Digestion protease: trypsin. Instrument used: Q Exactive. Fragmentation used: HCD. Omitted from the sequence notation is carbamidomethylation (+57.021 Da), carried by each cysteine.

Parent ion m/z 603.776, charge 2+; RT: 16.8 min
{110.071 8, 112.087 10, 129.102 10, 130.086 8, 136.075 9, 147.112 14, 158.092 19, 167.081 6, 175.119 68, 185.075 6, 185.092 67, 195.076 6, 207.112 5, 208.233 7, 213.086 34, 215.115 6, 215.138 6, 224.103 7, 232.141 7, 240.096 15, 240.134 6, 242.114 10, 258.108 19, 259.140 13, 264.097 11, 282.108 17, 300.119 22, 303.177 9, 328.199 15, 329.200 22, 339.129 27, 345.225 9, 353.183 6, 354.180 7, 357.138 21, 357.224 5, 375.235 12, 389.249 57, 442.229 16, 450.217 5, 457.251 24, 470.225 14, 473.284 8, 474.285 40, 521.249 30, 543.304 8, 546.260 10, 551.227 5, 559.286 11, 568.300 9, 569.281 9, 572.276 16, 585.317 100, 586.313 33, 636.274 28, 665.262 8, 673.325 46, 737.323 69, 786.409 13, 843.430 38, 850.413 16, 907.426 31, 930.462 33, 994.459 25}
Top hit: DPSGLTDAM[Oxidation]QR
Confidence: 99%
Also possible: none in contention
Modifications: oxidation on M9; Formula: C47H79N15O20S; Calculated monoisotopic mass: 1205.5347 Da; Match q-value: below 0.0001; Precursor neutral mass: 1205.537 Da
Ions assigned: 175.119 y1 +R, 303.177 y2 +Q, 450.217 y3 +M[Oxidation], 521.249 y4 +A, 636.274 y5 +D, 737.323 y6 +T, 850.413 y7 +L, 907.426 y8 +G, 994.459 y9 +S, 546.260 y10++ +P, 213.086 b2 +DP, 300.119 b3 +S, 357.138 b4 +G, 470.225 b5 +L, 158.092 y1-NH3, 457.251 y4-CH4SO, 572.276 y5-CH4SO, 673.325 y6-CH4SO, 786.409 y7-CH4SO, 843.430 y8-CH4SO, 930.462 y9-CH4SO, 195.076 b2-H2O, 282.108 b3-H2O, 339.129 b4-H2O, 185.092 a2, 442.229 a5, 215.138 internal LT, 224.103 internal PSG-H2O, 242.114 internal PSG, 112.087 immonium R-NH3